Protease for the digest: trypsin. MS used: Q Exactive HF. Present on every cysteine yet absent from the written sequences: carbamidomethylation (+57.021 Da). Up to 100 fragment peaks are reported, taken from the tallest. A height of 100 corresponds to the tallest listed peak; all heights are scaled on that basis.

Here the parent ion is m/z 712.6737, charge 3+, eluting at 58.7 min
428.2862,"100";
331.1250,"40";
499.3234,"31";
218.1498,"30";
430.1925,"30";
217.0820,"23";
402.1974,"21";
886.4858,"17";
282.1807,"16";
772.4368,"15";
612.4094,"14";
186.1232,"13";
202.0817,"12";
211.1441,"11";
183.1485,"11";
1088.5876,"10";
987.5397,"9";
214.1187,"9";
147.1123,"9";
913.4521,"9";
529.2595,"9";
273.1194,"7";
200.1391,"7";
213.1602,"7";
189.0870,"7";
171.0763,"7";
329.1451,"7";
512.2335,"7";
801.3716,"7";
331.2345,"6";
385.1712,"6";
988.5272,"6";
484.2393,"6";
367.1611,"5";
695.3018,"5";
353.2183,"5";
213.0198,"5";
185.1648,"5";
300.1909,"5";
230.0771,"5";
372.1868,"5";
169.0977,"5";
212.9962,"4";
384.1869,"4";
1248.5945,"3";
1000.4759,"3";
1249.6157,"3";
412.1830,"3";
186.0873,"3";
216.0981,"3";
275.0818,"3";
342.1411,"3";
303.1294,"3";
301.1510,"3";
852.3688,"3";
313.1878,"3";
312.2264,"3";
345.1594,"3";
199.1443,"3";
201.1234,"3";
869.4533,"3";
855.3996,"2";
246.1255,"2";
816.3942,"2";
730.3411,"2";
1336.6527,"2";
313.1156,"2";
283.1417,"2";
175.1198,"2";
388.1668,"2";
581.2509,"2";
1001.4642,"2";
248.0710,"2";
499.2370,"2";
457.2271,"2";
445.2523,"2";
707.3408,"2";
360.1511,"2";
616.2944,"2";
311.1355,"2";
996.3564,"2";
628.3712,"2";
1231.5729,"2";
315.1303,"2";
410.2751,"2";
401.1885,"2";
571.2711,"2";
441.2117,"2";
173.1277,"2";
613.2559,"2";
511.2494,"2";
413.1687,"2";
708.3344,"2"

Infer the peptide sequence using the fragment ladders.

The precursor appears at m/z 712.6737 with charge 3+; its neutral mass is 2134.999 Da.

Series: y; read from: C-terminus; start: water plus a proton (19.018):
y1 147.1123: +128.0945 = K
y2 218.1498: +71.0375 = A
y3 331.2345: +113.0847 = L/I
y4 428.2862: +97.0517 = P
y5 499.3234: +71.0372 = A
y6 612.4094: +113.0860 = L/I
y7 772.4368: +160.0274 = C(+57.02)
y8 886.4858: +114.0490 = N
y9 987.5397: +101.0539 = T
y10 1088.5876: +101.0479 = T
Last y ion to MH+: 1047.42 = unidentified residues

b series | from N-terminus | start H+ (1.007):
b2 217.0820: +216.0747 = a gap that fits D + T, or E + S (order open)
b3 331.1250: +114.0430 = N
b4 430.1925: +99.0675 = V
b5 529.2595: +99.0670 = V
b6 616.2944: +87.0349 = S
b7 730.3411: +114.0467 = N
b8 801.3716: +71.0305 = A

Across the two ladders, b 801.3716 to the complement of y 1088.5876: 247.05 = a gap that fits C(+57.02) + S (order open)

Result: (216.0747 Da)NVVSNA(247.05 Da)TTNCLAPLAK, incomplete where a mass is shown. I and L are not distinguished.

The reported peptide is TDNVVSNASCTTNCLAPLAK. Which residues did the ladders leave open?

216.0747 Da is TD, whose residues add up to 216.075.
247.05 Da is SC(cam), whose residues add up to 247.063.
The peptide's calculated mass is 2134.999 Da.

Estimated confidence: 99%
Annotated peaks: y4 (428.2862) | b3 (331.1250) | y5 (499.3234) | y2 (218.1498) | b4 (430.1925) | b2 (217.0820) | a4 (402.1974) | y8 (886.4858) | internal-LAP (282.1807) | y7 (772.4368) | y6 (612.4094) | internal-NV-CO (186.1232) | internal-SN (202.0817) | internal-PL (211.1441) | internal-PL-CO (183.1485) | y10 (1088.5876) | y9 (987.5397) | internal-NV (214.1187) | y1 (147.1123) | b5 (529.2595) | internal-SNA (273.1194) | y2-H2O (200.1391) | a2 (189.0870) | internal-DNV (329.1451) | b5-NH3 (512.2335) | b8 (801.3716) | y3 (331.2345) | internal-APLA (353.2183) | internal-DN (230.0771) | internal-VSNA (372.1868) | internal-AP (169.0977) | y11 (1248.5945) | b4-H2O (412.1830) | internal-NA (186.0873) | internal-TN (216.0981) | internal-NC (275.0818) | a3 (303.1294) | internal-VSN (301.1510) | internal-NVV (313.1878) | internal-CLA (345.1594) | internal-VV (199.1443) | y2-NH3 (201.1234) | y8-NH3 (869.4533) | b7 (730.3411) | b3-H2O (313.1156) | internal-VSN-H2O (283.1417) | internal-NCL (388.1668) | internal-SC (248.0710) | internal-SNAS (360.1511) | b6 (616.2944) | y11-NH3 (1231.5729) | y4-H2O (410.2751) | b5-H2O (511.2494) | b4-NH3 (413.1687)